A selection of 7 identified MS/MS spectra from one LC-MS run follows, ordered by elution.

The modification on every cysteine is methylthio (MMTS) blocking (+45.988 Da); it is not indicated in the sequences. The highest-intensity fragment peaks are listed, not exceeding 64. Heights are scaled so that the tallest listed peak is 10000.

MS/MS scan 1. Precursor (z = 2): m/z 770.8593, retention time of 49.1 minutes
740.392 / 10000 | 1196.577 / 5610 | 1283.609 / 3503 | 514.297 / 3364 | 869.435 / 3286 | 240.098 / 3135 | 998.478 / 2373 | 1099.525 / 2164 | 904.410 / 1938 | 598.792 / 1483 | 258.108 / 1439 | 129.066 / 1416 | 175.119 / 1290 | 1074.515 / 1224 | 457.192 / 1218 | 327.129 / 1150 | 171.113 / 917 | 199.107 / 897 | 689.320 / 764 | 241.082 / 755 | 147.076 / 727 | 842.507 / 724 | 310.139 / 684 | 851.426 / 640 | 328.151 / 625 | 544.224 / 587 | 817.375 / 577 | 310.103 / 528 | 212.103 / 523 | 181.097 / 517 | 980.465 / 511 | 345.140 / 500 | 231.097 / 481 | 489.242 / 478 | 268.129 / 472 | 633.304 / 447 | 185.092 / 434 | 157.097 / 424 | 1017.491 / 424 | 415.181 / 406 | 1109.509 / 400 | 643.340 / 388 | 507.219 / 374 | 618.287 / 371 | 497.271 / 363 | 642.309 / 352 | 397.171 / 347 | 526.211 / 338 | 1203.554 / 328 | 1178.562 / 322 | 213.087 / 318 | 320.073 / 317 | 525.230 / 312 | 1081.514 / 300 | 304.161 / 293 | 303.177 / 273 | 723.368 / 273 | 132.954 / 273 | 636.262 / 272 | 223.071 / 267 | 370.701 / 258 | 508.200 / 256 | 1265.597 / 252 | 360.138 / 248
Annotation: 175.119 (y1), 304.161 (y2), 514.297 (y4), 643.340 (y5), 740.392 (y6), 370.701 (y6++), 869.435 (y7), 998.478 (y8), 1099.525 (y9), 1196.577 (y10), 598.792 (y10++), 1283.609 (y11), 642.309 (y11++), 258.108 (b2), 345.140 (b3), 497.271 (y4-NH3), 723.368 (y6-NH3), 851.426 (y7-H2O), 980.465 (y8-H2O), 1081.514 (y9-H2O), 1178.562 (y10-H2O), 1265.597 (y11-H2O), 633.304 (y11-H2O++), 240.098 (b2-H2O), 241.082 (b2-NH3), 327.129 (b3-H2O), 525.230 (b5-H2O), 526.211 (b5-NH3), 157.097 (int SP-CO), 171.113 (int PT-CO), 181.097 (int PT-H2O), 185.092 (int SP), 199.107 (int PT), 213.087 (int TE-H2O), 231.097 (int TE), 310.139 (int PTE-H2O), 328.151 (int PTE), 360.138 (int TEE), 415.181 (int SPTE), 457.192 (int PTEE)
Suggested sequence: EQSPTEEPEPLER, 99%
Theoretical neutral mass: 1539.7053 Da
Error: -0.8 ppm
Likely also present: CSTEGLSQAEGEQR [z=2] - 303.177 (y2), 489.242 (y4), 618.287 (y5), 689.320 (y6), 817.375 (y7), 904.410 (y8), 1017.491 (y9), 1074.515 (y10), 1203.554 (y11)

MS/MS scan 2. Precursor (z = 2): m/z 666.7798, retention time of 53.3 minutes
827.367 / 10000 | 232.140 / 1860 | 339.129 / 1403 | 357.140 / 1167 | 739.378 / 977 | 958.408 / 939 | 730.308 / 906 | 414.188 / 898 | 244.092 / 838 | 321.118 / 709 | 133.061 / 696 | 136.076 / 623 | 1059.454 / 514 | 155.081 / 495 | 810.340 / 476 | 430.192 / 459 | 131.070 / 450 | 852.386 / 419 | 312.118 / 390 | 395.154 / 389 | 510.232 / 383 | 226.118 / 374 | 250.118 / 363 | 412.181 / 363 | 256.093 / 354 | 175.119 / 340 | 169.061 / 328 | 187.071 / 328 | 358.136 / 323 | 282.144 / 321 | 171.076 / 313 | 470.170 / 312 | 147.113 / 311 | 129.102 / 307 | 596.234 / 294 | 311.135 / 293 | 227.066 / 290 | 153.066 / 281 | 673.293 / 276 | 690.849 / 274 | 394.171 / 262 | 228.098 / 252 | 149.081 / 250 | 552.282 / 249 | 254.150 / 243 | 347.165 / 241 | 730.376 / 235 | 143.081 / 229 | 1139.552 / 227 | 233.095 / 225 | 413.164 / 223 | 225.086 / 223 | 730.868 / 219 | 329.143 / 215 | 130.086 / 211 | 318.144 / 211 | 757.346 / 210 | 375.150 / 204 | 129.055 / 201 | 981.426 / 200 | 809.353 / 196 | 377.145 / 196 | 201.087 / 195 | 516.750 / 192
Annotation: 175.119 (y1), 232.140 (y2), 347.165 (y3), 510.232 (y4), 673.293 (y5), 730.308 (y6), 827.367 (y7), 414.188 (y7++), 958.408 (y8), 1059.454 (y9), 187.071 (b2), 375.150 (b4), 809.353 (y7-H2O), 810.340 (y7-NH3), 169.061 (b2-H2O), 256.093 (b3-H2O), 357.140 (b4-H2O), 155.081 (int PG), 233.095 (int TM), 318.144 (int PGY), 596.234 (int PGYYD), 136.076 (imm(Y))
Suggested sequence: EGSTMPGYYDGR, 99%
Theoretical neutral mass: 1331.5452 Da
Error: -0.1 ppm

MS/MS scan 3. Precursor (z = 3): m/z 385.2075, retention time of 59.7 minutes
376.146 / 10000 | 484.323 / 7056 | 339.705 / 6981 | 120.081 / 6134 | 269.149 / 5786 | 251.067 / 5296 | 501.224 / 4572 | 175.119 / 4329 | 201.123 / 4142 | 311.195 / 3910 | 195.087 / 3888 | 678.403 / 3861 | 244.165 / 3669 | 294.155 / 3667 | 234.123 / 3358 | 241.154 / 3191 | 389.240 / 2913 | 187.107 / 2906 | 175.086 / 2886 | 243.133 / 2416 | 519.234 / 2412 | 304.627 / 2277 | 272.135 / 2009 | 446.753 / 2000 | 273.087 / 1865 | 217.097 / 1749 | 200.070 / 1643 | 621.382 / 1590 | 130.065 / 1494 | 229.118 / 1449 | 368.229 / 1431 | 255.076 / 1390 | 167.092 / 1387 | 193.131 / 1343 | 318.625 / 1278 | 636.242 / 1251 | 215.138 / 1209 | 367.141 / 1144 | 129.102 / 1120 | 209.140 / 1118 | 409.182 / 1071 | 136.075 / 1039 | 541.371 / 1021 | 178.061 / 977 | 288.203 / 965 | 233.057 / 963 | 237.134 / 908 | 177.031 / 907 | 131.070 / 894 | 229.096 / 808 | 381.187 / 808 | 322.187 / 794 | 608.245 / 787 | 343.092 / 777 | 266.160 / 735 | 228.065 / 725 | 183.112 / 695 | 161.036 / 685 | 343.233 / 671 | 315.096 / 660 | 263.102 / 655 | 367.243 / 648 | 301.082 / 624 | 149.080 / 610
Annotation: 175.119 (y1), 288.203 (y2), 193.131 (y3++), 484.323 (y4), 621.382 (y5), 311.195 (y5++), 678.403 (y6), 339.705 (y6++), 389.240 (y7++), 446.753 (y8++), 367.243 (y3-H2O), 368.229 (y3-NH3), 234.123 (a2), 294.155 (int VGH), 409.182 (int DVGH), 120.081 (imm(F))
Suggested sequence: NFDVGHVPLR, 99%
Theoretical neutral mass: 1152.6040 Da
Error: -2.9 ppm

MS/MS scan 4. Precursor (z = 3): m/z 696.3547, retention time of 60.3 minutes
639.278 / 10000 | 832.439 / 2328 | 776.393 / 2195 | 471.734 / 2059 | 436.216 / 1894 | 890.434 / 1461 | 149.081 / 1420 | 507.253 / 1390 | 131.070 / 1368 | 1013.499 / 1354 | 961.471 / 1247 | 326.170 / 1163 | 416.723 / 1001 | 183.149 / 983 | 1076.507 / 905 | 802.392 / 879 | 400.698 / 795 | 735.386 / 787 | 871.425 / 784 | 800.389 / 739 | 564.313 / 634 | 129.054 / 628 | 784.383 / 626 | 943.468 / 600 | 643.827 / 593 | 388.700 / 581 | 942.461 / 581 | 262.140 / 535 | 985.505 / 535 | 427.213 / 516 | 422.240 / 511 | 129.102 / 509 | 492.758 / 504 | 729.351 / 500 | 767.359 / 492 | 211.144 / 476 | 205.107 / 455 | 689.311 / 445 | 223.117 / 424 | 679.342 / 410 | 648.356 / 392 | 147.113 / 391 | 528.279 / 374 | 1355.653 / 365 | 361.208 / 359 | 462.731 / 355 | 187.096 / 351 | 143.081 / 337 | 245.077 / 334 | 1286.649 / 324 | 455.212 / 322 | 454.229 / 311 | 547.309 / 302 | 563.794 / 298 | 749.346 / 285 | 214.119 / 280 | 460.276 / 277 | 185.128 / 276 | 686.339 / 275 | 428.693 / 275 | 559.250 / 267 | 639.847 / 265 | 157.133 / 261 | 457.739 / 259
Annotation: 147.113 (y1), 422.240 (y4), 564.313 (y6), 679.342 (y7), 776.393 (y8), 388.700 (y8++), 890.434 (y9), 961.471 (y10), 729.351 (b6), 800.389 (b7), 400.698 (b7++), 871.425 (b8), 436.216 (b8++), 942.461 (b9), 471.734 (b9++), 1013.499 (b10), 507.253 (b10++), 563.794 (b11++), 129.102 (y1-H2O), 943.468 (y10-H2O), 427.213 (b8-H2O++), 462.731 (b9-H2O++), 985.505 (a10), 214.119 (int AAA), 559.250 (int PDAAGF)
Suggested sequence: KRDEEAAAAALANPDAAGFAK, 99%
Theoretical neutral mass: 2086.0443 Da
Error: -1.0 ppm

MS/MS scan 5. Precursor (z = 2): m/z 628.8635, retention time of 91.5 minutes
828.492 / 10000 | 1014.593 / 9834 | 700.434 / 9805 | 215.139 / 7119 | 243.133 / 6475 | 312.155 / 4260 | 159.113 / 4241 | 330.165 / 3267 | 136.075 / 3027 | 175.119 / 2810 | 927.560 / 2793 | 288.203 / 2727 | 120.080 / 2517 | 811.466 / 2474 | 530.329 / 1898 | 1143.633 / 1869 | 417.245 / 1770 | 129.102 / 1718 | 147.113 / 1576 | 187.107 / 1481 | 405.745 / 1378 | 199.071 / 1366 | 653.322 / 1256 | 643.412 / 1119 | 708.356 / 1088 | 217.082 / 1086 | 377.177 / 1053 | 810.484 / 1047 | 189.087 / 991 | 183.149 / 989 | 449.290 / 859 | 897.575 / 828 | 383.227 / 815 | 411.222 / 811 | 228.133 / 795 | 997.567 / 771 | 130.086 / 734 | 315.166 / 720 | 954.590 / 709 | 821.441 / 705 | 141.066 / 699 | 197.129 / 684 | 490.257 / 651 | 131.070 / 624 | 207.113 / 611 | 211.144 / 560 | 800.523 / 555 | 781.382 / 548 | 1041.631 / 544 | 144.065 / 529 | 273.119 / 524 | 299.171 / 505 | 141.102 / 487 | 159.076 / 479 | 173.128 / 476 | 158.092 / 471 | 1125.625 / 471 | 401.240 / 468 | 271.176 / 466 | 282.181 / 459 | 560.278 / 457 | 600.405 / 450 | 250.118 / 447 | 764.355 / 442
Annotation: 175.119 (y1), 288.203 (y2), 417.245 (y3), 530.329 (y4), 643.412 (y5), 700.434 (y6), 828.492 (y7), 927.560 (y8), 1014.593 (y9), 1143.633 (y10), 243.133 (b2), 330.165 (b3), 158.092 (y1-NH3), 271.176 (y2-NH3), 810.484 (y7-H2O), 811.466 (y7-NH3), 405.745 (y7-H2O++), 997.567 (y9-NH3), 1125.625 (y10-H2O), 312.155 (b3-H2O), 411.222 (b4-H2O), 215.139 (a2), 159.113 (int SV-CO), 187.107 (int SV), 189.087 (int ES-CO), 199.071 (int ES-H2O), 217.082 (int ES), 228.133 (int VQ), 299.171 (int QGL), 315.166 (int SVQ)
Suggested sequence: LESVQGLIELR, 99%
Theoretical neutral mass: 1255.7136 Da
Error: -0.9 ppm

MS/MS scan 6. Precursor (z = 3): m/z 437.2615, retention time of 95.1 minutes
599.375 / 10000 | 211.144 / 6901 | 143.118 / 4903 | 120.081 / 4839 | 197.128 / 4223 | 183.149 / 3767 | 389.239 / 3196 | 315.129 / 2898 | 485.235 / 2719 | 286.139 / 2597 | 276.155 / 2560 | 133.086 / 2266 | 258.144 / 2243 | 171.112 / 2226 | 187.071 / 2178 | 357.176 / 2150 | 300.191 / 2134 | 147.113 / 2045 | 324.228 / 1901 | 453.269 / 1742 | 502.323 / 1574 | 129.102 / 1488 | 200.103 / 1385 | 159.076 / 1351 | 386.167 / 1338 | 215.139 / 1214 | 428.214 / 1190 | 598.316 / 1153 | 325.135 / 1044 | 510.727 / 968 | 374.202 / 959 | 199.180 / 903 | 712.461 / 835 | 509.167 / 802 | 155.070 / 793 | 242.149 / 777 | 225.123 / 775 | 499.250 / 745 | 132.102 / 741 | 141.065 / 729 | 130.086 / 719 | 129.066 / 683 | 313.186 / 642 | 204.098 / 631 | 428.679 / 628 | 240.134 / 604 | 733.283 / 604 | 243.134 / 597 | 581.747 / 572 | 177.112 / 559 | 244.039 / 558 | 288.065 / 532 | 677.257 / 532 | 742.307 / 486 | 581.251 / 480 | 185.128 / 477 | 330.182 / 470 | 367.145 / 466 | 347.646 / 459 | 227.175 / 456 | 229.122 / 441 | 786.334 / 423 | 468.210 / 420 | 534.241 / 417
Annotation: 147.113 (y1), 276.155 (y2), 389.239 (y3), 502.323 (y4), 599.375 (y5), 300.191 (y5++), 712.461 (y6), 171.112 (b2), 286.139 (b3), 357.176 (b4), 485.235 (b5), 598.316 (b6), 129.102 (y1-H2O), 130.086 (y1-NH3), 468.210 (b5-NH3), 143.118 (a2), 258.144 (a3), 159.076 (int DA-CO), 183.149 (int LP-CO), 187.071 (int DA), 199.180 (int LL-CO), 200.103 (int AQ), 211.144 (int LP), 215.139 (int IE-CO), 225.123 (int IE-H2O), 227.175 (int LL), 242.149 (int QL), 243.134 (int IE), 313.186 (int AQL), 315.129 (int DAQ), 324.228 (int LLP), 428.214 (int DAQL), 453.269 (int PLIE)
Suggested sequence: AVDAQLLPLIEK, 99%
Theoretical neutral mass: 1308.7653 Da
Error: -2.0 ppm

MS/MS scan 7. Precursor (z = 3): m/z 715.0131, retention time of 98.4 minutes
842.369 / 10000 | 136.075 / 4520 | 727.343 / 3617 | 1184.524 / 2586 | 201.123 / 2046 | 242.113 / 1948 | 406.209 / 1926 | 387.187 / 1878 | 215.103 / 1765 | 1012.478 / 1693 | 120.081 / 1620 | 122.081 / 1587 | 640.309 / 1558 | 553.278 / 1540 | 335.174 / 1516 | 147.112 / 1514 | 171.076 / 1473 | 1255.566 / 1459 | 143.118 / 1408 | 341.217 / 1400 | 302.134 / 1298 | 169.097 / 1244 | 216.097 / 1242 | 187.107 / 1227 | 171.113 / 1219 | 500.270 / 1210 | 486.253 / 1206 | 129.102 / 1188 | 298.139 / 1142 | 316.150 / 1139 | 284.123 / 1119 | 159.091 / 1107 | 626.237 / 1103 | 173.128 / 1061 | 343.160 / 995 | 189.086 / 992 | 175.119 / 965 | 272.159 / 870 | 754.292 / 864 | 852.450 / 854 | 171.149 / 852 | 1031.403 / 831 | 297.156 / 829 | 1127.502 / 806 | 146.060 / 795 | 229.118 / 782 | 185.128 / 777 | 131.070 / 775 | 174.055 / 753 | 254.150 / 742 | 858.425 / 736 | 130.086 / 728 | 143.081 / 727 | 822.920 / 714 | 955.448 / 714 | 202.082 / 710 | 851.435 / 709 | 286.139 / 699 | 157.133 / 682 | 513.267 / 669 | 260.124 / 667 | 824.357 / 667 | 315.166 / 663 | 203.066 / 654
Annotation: 147.112 (y1), 335.174 (y3), 406.209 (y4), 553.278 (y5), 640.309 (y6), 727.343 (y7), 842.369 (y8), 955.448 (y9), 1012.478 (y10), 1127.502 (y11), 1184.524 (y12), 1255.566 (y13), 215.103 (b2), 302.134 (b3), 486.253 (b5), 129.102 (y1-H2O), 130.086 (y1-NH3), 824.357 (y8-H2O), 284.123 (b3-H2O), 187.107 (a2), 143.118 (int GI-CO), 157.133 (int LA-CO), 171.076 (int TS-H2O), 171.113 (int GI), 173.128 (int SL-CO), 185.128 (int LA), 189.086 (int TS), 201.123 (int SL), 203.066 (int DS), 229.118 (int ID), 242.113 (int STA-H2O), 254.150 (int SLA-H2O), 260.124 (int STA), 272.159 (int SLA), 286.139 (int DGI), 298.139 (int DSL-H2O), 316.150 (int DSL), 343.160 (int GDGI), 387.187 (int DSLA), 120.081 (imm(F))
Suggested sequence: VDSLALTSTAGDGIDSSFAGMK, 99%
Theoretical neutral mass: 2142.0151 Da
Error: +1.1 ppm

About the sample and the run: The sample material stems from Marchantia polymorpha. The protease used was trypsin. These are HCD spectra acquired on Orbitrap Exploris 480.